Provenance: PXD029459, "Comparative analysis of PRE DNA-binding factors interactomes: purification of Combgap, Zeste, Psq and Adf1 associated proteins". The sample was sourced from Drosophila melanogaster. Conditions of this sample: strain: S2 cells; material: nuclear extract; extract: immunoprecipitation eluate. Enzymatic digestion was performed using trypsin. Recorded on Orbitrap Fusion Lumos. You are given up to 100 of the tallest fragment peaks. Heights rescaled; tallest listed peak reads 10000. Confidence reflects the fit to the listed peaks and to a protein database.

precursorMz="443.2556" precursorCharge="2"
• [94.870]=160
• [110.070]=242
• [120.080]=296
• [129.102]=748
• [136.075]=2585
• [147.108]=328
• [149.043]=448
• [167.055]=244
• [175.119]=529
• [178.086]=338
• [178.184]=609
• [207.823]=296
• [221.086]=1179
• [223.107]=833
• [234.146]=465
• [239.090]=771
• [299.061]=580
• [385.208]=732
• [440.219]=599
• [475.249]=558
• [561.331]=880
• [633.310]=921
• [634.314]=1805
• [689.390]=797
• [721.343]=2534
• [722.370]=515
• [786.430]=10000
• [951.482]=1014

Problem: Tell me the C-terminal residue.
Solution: Lysine [K].

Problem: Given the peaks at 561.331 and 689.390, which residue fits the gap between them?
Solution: Gap: 128.059 | Match: glutamine (Q) | Residue mass: 128.059

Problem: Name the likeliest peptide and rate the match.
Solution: VPQDVLSK
Probability correct: 99%

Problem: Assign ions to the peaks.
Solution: 129.102 [y1-18]; 234.146 [y2]; 385.208 [y7-17^2+]; 440.219 [b4]; 561.331 [y5]; 689.390 [y6]; 722.370 [b7-17]

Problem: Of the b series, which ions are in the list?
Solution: b4.

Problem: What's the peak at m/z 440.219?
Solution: The peak at m/z 440.219 belongs to b4, i.e. the first 4 residues (VPQD), charge 1+.

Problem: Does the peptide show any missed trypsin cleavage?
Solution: It has none.

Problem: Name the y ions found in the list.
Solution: y2, y5 and y6.